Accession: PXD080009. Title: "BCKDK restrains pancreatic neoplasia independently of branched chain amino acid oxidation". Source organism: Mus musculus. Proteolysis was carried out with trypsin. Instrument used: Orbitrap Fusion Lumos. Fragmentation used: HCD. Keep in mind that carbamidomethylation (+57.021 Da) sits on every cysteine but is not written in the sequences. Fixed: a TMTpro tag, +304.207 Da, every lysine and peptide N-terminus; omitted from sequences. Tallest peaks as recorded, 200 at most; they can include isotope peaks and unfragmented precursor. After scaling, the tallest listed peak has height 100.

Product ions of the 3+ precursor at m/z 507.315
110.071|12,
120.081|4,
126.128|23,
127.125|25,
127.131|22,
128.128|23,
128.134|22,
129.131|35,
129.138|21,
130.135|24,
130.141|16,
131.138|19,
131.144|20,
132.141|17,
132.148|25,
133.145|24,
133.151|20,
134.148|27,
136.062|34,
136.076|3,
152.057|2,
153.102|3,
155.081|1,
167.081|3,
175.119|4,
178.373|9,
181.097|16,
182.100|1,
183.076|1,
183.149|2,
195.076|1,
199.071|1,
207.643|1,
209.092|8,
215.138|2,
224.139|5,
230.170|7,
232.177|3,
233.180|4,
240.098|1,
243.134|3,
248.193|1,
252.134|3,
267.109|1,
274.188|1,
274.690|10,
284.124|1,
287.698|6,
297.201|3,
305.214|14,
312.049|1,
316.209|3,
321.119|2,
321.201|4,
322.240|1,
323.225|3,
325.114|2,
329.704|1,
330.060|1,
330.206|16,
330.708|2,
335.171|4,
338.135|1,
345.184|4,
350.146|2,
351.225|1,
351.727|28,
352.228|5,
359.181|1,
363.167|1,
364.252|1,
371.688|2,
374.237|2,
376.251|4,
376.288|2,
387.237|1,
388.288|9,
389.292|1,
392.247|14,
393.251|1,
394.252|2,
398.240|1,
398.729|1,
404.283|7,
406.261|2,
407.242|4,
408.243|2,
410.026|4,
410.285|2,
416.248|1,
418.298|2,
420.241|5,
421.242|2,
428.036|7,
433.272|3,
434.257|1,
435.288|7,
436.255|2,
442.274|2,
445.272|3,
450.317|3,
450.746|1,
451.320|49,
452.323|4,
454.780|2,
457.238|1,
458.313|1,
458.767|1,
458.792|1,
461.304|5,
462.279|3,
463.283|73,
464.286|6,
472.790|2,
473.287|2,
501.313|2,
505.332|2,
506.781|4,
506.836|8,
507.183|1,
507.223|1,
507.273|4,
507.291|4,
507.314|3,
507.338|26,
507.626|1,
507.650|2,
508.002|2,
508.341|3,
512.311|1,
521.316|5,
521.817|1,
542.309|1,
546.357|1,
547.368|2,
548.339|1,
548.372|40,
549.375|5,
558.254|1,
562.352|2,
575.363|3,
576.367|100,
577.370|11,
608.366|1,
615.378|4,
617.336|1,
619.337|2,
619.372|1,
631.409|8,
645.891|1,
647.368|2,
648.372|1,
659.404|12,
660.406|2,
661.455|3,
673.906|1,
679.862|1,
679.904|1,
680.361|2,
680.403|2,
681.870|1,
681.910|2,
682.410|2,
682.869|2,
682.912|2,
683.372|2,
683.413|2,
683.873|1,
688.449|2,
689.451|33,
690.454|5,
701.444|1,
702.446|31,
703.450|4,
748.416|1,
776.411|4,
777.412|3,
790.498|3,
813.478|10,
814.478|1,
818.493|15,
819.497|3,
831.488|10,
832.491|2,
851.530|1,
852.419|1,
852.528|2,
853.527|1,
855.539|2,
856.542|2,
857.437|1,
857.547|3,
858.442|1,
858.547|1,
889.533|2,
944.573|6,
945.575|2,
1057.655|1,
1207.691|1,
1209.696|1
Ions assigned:
- 451.320: y1
- 548.372: y2
- 274.690: y2^2
- 631.409: y3
- 316.209: y3^2
- 702.446: y4
- 351.727: y4^2
- 831.488: y5
- 416.248: y5^2
- 944.573: y6
- 472.790: y6^2
- 1057.655: y7
- 392.247: b1
- 463.283: b2
- 576.367: b3
- 689.451: b4
- 818.493: b5
- 889.533: b6
- 813.478: y5-H2O
- 407.242: y5-H2O^2
- 445.272: b2-H2O
- 364.252: a1
- 435.288: a2
- 661.455: a4
- 790.498: a5
- 501.313: prec-H2O^3
- 507.314: prec^3
- 153.102: T[-18.0106]P-CO internal
- 155.081: AT[-18.0106] internal
- 181.097: T[-18.0106]P internal
- 215.138: LE-CO internal
- 243.134: LE internal
- 252.134: AT[-18.0106]P internal
- 284.124: EAT[-18.0106] internal
- 305.214: cleaved tag
- 126.128: reporter ion
- 127.125: reporter ion
- 127.131: reporter ion
- 128.128: reporter ion
- 128.134: reporter ion
- 129.131: reporter ion
- 129.138: reporter ion
- 130.135: reporter ion
- 130.141: reporter ion
- 131.138: reporter ion
- 131.144: reporter ion
- 132.141: reporter ion
- 132.148: reporter ion
- 133.145: reporter ion
- 133.151: reporter ion
- 134.148: reporter ion
- 182.100: T[-18.0106]P internal+i
- 352.228: y4^2+i
- 393.251: b1+i
- 452.323: y1+i
- 464.286: b2+i
- 507.650: prec^3+i
- 549.375: y2+i
- 577.370: b3+i
- 690.454: b4+i
- 703.450: y4+i
- 814.478: y5-H2O+i
- 819.497: b5+i
- 832.491: y5+i
- 945.575: y6+i
Peptide candidates:
- SAILEAT[-18.0106]PK [0.90]
Molecular formula: C57[13C]14H120N12[15N]4O19 | Intensity explained: 69% | Bonds covered: 8 of 8 | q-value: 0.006 | Species: Mus musculus | Residues whose order the peaks leave open: none